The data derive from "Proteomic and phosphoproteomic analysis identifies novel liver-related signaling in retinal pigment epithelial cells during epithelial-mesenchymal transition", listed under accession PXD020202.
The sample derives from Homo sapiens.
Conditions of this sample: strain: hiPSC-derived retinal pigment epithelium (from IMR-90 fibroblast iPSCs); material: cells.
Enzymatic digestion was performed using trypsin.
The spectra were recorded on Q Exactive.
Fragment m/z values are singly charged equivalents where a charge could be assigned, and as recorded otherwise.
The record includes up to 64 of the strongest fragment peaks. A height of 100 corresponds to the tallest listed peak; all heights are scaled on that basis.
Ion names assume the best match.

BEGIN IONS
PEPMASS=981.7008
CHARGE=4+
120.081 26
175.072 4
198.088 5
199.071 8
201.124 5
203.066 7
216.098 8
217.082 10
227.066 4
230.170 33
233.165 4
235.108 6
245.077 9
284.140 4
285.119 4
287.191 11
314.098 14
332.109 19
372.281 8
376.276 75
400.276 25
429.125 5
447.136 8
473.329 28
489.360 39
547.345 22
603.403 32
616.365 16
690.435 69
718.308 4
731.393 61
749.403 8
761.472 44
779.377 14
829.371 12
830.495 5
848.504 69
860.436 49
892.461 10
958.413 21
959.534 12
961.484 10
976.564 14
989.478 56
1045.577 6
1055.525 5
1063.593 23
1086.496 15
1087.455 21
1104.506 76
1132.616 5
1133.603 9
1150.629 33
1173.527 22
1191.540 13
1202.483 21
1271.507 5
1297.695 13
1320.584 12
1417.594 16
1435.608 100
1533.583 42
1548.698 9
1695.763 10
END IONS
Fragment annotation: [(120.08, "immonium F"), (230.17, "whole tag"), (376.28, "y1"), (473.33, "y2"), (779.38, "b5"), (892.46, "b6"), (1055.53, "b7")]
Assignment: [TMT6plex]-SEGFELYNNSTQNGSPESPQLPWAEY[Phospho]SEPK[TMT6plex]
Posterior probability: 30%
Runners-up: [TMT6plex]-SEGFELYNNSTQNGSPESPQLPWAEYS[Phospho]EPK[TMT6plex] (confidence 10%); [TMT6plex]-SEGFELY[Phospho]NNSTQNGSPESPQLPWAEYSEPK[TMT6plex] (confidence 5%); [TMT6plex]-SEGFELYNNSTQNGS[Phospho]PESPQLPWAEYSEPK[TMT6plex] (confidence 5%)
Precursor neutral mass: 3922.774 Da